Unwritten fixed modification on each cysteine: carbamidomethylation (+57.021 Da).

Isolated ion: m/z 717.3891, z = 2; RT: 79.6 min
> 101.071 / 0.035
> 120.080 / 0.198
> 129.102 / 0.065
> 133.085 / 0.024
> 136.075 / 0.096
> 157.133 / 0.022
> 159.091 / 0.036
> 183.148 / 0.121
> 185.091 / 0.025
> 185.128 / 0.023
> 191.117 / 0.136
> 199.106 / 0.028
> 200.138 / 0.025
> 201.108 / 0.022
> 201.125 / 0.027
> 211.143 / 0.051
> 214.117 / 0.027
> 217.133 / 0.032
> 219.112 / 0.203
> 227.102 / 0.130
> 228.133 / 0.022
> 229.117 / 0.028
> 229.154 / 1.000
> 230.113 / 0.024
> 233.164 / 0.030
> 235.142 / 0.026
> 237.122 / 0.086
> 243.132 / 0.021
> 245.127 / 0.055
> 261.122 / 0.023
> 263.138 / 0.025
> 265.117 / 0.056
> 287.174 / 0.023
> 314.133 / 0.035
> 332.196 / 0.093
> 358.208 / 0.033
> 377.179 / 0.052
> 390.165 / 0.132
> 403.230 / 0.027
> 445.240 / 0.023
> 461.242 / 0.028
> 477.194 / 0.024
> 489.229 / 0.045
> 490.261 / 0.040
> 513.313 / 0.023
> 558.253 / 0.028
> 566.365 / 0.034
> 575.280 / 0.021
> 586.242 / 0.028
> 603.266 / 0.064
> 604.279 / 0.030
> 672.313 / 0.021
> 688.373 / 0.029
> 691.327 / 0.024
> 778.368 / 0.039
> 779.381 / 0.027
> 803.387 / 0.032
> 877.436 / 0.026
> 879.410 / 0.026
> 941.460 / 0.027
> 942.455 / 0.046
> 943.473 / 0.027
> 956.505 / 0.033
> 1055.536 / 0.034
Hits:
  AFLASPEYVNLPI (near certain, 99%)
Theoretical neutral mass: 1432.7602 Da; Matched intensity: 64%; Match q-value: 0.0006; Protein: Glutathione S-transferase P (GSTP1, P09211); Position in protein: 192-204; Taxon: Homo sapiens; Measured neutral mass: 1432.764 Da; Termini: one end was not made by the enzyme; Residues the ladder does not order: A1-F2, P6-Y8, V9-L11, P12-I13
Interpreted peaks: 120.080 Imm-F | 136.075 Imm-Y | 157.133 LA-CO internal | 185.091 SP internal | 185.128 LA internal | 191.117 a2 | 199.106 PE-CO internal | 200.138 NL-CO internal | 211.143 y2-H2O | 214.117 VN internal | 219.112 b2 | 227.102 PE internal | 228.133 NL internal | 229.154 y2 | 235.142 YV-CO internal | 263.138 YV internal | 314.133 SPE internal | 332.196 b3 | 377.179 YVN internal | 390.165 PEY internal | 403.230 b4 | 477.194 SPEY internal | 489.229 PEYV internal | 490.261 b5 | 879.410 b8

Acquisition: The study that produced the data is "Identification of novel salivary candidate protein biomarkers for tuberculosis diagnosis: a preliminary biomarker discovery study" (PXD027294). Biological source: Homo sapiens. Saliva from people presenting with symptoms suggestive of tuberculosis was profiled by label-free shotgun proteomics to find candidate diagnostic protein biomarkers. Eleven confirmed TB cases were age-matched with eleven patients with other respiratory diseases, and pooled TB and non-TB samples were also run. Recorded for this sample: material: saliva. The digesting enzyme was trypsin. Spectra from Q Exactive, fragmentation method HCD.